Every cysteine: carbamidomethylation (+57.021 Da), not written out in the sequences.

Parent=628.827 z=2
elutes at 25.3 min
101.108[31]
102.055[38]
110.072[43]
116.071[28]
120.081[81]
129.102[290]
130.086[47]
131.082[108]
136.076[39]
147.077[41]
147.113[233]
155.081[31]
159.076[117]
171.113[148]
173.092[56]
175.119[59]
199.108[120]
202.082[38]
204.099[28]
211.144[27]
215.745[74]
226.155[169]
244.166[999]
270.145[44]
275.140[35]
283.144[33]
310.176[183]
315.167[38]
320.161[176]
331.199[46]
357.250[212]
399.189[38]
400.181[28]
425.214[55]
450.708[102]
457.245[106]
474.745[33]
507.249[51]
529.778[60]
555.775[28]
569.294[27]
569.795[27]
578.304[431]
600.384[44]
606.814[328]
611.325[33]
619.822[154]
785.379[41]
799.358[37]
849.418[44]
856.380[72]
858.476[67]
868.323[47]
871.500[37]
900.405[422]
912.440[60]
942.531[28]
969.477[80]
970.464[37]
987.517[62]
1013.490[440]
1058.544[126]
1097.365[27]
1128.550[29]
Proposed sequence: TPAETREDLPK
ID confidence: almost certain
Modifications: none
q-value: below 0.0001
Source protein: sulfate adenylyltransferase (ATS, D8LRL3)
Residues: 235-245
Residues whose order the peaks leave open: T5-E7
Fragment ions:
244.166 y2
1013.490 b9
578.304 y10++
900.405 b8
129.102 y1-H2O
147.113 y1
357.250 y3
320.161 b6-NH3++
226.155 y2-H2O
619.822 precursor-H2O++
171.113 a2
1058.544 y9
199.108 b2
450.708 b8++
858.476 y7
987.517 y8
529.778 y9++
507.249 b9++
130.086 y1-NH3
270.145 b3
785.379 b7
102.055 immonium E
399.189 b4
101.108 immonium K
555.775 b10++
569.795 y10-NH3++
211.144 int(LP)
569.294 y10-H2O++

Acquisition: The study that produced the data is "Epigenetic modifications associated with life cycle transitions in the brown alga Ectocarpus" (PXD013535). Organism(s): Ectocarpus siliculosus. Proteins were cut into peptides with trypsin. Instrument: Q Exactive HF-X (fragmentation by HCD).